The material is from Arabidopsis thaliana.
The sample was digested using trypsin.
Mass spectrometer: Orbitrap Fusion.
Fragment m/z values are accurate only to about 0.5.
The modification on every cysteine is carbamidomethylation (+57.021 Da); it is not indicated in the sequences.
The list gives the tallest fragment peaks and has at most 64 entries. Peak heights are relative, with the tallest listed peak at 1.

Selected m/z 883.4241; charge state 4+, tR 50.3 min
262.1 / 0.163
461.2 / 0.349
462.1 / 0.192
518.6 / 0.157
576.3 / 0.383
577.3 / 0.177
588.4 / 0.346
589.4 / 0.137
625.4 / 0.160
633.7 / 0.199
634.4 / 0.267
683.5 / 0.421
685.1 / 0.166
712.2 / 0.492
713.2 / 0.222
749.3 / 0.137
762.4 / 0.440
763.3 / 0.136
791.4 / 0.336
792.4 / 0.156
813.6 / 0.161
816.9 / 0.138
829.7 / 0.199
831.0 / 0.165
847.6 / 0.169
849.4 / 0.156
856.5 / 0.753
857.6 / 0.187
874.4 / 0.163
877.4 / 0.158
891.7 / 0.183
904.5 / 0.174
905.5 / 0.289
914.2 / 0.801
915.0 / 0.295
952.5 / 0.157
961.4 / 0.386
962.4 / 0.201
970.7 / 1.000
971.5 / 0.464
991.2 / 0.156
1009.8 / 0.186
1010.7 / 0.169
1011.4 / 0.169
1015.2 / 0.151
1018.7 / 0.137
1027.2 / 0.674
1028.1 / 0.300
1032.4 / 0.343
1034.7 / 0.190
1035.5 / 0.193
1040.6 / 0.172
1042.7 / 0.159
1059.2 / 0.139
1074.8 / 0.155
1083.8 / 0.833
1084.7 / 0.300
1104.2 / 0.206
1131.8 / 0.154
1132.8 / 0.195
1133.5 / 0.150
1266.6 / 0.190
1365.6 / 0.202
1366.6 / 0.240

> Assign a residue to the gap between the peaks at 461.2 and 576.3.
A residue mass of 115.0, that of aspartate (D), matches the observed gap of 115.1.

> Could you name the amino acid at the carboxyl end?
R, arginine.

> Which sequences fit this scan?
NM[Oxidation]ITGTSQADCAVLIIDSTTGGFEAGISKDGQTR
Estimated confidence: confident, 99%

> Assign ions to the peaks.
262.1 (b2), 461.2 (y4), 576.3 (y5), 577.3 (y5 13C), 634.4 (b6), 683.5 (y13 2+ or b13 2+), 685.1 (y20 3+), 712.2 (y14 2+), 762.4 (y15 2+), 791.4 (y7), 792.4 (y7 13C), 847.6 (y17-H2O 2+), 849.4 (b8), 856.5 (y17 2+), 904.5 (y8), 914.2 (y18 2+), 961.4 (y9), 962.4 (y9 13C), 970.7 (y19 2+), 1027.2 (y20 2+), 1032.4 (y10), 1035.5 (b10), 1074.8 (b21-H2O 2+ or y21-H2O 2+), 1083.8 (y21 2+ or b21 2+), 1266.6 (b12), 1365.6 (y13 or b13)

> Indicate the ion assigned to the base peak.
What appears at m/z 970.7 is y19 2+, namely the last 19 residues (IDSTTGGFEAGISKDGQTR), charge 2+.

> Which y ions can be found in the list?
y4, y5, y7, y8, y9, y10, y14, y15, y17, y18, y19 and y20.

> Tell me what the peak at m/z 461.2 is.
The ion observed at m/z 461.2 is y4. It represents the last 4 residues (GQTR), charge 1+.